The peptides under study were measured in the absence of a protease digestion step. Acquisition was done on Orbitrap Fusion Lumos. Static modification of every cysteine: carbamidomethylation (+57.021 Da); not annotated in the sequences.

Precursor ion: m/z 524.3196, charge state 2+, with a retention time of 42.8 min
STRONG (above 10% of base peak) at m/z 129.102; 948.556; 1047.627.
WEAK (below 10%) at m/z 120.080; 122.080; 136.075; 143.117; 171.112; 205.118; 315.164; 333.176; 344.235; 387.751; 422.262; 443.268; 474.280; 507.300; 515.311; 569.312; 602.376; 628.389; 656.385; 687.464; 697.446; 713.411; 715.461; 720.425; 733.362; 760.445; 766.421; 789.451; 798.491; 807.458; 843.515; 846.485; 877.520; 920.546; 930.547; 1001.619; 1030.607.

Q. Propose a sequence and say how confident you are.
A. GLFRKIQSV
Assignment confidence: 99%

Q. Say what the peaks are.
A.
205.118: y2
333.176: y3
877.520: y7
171.112: b2
474.280: b4
602.376: b5
715.461: b6
843.515: b7
422.262: b7^2
930.547: b8
315.164: y3-H2O
697.446: b6-H2O
143.117: a2
687.464: a6
515.311: precursor-H2O^2
1047.627: precursor
120.080: Imm-F